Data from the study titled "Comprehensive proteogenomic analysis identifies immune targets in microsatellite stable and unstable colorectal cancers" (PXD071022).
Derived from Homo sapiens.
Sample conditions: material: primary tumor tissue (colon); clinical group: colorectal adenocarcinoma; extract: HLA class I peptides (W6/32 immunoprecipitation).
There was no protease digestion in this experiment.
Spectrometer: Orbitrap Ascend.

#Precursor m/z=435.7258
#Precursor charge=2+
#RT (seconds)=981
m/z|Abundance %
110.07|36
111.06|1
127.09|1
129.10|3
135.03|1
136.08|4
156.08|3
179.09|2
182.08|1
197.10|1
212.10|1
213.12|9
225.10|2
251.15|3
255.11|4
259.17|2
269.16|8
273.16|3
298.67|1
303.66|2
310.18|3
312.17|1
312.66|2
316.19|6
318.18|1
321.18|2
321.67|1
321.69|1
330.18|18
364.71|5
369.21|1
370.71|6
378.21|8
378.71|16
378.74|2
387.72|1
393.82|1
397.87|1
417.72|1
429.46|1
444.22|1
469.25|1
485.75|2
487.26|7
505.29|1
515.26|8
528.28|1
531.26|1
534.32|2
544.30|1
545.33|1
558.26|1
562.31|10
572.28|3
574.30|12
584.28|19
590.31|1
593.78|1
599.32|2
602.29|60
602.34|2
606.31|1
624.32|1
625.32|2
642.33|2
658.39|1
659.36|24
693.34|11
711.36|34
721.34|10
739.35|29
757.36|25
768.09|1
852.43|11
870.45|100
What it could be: {"DRATASHL": "99%"}
PTMs: none | Formula: C35H59N13O13 | Calculated monoisotopic mass: 869.4355 Da | Precursor mass error: +1.7 ppm | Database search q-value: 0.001 | Source protein: Envoplakin (EVPL, Q92817) | Measured neutral mass: 869.437 Da
Ions assigned: 602.29 b(6) | 110.07 imm. H | 711.36 a(7) | 739.35 b(7) | 584.28 b(6)-H2O | 574.30 a(6) | 721.34 b(7)-H2O | 269.16 y(2) | 515.26 b(5) | 378.21 y(7) 2+ | 487.26 a(5) | 255.11 b(2)-NH3 | 251.15 y(2)-H2O | 599.32 y(6) | 528.28 y(5) | 369.21 y(7)-H2O 2+ | 444.22 b(4)